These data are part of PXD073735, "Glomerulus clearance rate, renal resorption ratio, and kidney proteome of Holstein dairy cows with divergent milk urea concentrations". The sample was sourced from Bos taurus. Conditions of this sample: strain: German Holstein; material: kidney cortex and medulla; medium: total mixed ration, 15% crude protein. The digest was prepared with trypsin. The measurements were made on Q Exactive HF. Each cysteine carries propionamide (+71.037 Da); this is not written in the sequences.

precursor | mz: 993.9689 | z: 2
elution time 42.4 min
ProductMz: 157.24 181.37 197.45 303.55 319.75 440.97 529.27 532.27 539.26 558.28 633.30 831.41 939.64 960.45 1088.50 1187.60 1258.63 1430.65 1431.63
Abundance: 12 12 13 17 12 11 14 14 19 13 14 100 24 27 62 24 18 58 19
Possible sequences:
* AASGGGGVGDAVQEPTTGNWR 90%
Modifications: none
Calculated monoisotopic mass: 1985.9191 Da
Error: +2.1 ppm
Intensity explained: 70%
Cleavages seen: 8 of 20
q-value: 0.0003
Protein match: Dynamin-1-like protein (DNM1L, Q2KIA5)
Position in protein: 583-603
Protein's organism: Bos taurus
Precursor neutral mass: 1985.923 Da
Residues whose order the peaks leave open: A1-V8, G9-D10, P15-T16, G18-R21
Peaks accounted for: {"532.27": "y4", "633.30": "y5", "831.41": "y7", "960.45": "y8", "1088.50": "y9", "1187.60": "y10", "1258.63": "y11", "1430.65": "y13", "539.26": "b8-H2O"}